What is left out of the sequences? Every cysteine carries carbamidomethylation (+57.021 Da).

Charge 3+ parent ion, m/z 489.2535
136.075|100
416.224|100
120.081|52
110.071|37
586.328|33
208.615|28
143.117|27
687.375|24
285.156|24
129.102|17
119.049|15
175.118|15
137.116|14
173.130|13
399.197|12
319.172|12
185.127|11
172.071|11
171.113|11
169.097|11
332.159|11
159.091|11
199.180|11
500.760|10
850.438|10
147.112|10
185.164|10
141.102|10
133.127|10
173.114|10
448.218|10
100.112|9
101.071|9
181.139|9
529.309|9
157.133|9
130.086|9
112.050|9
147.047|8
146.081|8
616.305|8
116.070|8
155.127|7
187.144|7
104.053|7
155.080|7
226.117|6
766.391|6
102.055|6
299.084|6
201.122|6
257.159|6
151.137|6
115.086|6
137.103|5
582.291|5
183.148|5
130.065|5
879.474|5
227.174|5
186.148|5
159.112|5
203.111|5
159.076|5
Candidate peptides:
* NGLYPAYTGLPGSR (confidence 99%)
Modifications: none; Calculated monoisotopic mass: 1464.7361 Da; Mass error: +1.7 ppm; Bonds covered: 10 of 13; Protein's organism: Homo sapiens
Ion assignments:
Y immonium	136.075
internal PA-28	141.102
internal GL-28	143.117
internal PG	155.080
internal TG	159.076
internal PA	169.097
internal GL	171.113
b2	172.071
y1	175.118
y4^2+	208.615
a3	257.159
b3	285.156
y3	319.172
internal YPA	332.159
y4-17	399.197
y4	416.224
b4	448.218
y10-18^2+	500.760
y5	529.309
y11-18^2+	582.291
y6	586.328
b6	616.305
y7	687.375
y8	850.438

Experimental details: The sample is from Homo sapiens. Sample details: material: cultured cells; method: SILAC triplex (light, medium, heavy), Q Exactive HCD DDA; mixed cell types: embryonic stem cells, embryonic stem cell-derived MSC, bone marrow-derived MSC; extract: cytosolic protein fraction; fraction: 10. Peptides were generated by digestion with trypsin. Precursor fragmentation: HCD.